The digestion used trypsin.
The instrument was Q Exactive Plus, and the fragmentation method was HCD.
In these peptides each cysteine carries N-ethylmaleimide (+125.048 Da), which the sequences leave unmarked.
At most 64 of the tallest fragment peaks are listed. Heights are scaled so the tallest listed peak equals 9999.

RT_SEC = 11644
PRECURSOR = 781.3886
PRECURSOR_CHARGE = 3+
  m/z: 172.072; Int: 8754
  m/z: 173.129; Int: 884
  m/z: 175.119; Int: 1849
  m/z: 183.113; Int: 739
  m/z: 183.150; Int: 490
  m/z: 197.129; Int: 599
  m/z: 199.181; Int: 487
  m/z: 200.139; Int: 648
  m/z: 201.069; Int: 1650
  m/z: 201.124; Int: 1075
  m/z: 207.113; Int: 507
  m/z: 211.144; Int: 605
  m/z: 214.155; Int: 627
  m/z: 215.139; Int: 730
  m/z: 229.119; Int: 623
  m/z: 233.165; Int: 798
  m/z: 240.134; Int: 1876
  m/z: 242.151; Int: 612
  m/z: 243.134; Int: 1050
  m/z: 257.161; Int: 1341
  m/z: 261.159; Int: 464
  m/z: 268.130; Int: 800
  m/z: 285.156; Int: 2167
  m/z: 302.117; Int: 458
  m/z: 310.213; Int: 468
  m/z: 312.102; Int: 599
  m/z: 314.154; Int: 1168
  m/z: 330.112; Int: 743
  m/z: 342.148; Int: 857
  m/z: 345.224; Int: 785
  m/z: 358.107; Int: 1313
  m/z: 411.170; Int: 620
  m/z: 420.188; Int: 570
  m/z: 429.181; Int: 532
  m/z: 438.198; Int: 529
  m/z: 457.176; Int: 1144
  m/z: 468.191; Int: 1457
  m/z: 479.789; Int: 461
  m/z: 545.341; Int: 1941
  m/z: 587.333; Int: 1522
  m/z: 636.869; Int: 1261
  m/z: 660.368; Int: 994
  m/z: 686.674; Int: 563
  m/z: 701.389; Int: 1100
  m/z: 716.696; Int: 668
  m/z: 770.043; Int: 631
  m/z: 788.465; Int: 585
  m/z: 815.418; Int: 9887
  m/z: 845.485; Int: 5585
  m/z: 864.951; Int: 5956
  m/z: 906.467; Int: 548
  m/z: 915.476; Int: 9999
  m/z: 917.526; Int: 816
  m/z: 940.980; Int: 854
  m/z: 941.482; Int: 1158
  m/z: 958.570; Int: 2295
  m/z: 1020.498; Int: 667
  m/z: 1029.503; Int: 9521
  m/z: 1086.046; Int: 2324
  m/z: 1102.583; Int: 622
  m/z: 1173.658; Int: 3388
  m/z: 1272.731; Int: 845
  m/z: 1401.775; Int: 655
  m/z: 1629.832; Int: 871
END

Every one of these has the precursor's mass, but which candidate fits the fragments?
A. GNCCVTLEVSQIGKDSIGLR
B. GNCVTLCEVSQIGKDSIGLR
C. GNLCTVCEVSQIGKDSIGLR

C, i.e. GNLCTVCEVSQIGKDSIGLR. Matches (b and y ions) = 16 for A, 18 for B and 22 for C.

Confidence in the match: 0.99
Peak labels: b2 at 172.07 | internal-TV-CO at 173.13 | y1 at 175.12 | internal-TV-H2O at 183.11 | internal-TV at 201.12 | internal-QI-CO at 214.16 | internal-EV at 229.12 | internal-QI at 242.15 | a3 at 257.16 | b3-NH3 at 268.13 | b3 at 285.16 | internal-CT-CO at 302.12 | internal-CT-H2O at 312.10 | internal-LC-CO at 314.15 | internal-CT at 330.11 | internal-LC at 342.15 | y3 at 345.22 | internal-CE at 358.11 | internal-CTV-H2O at 411.17 | internal-CTV at 429.18 | internal-VCE at 457.18 | y9 2+ at 479.79 | y5 at 545.34 | y11 2+ at 587.33 | y12 2+ at 636.87 | y6 at 660.37 | y17 3+ at 686.67 | y13 2+ at 701.39 | y7 at 788.47 | y14 2+ at 815.42 | y8 at 845.49 | y15 2+ at 864.95 | y16-H2O 2+ at 906.47 | y16 2+ at 915.48 | y9 at 958.57 | y17-H2O 2+ at 1020.50 | y17 2+ at 1029.50 | y18 2+ at 1086.05 | y11 at 1173.66 | y12 at 1272.73 | y13 at 1401.78 | y14 at 1629.83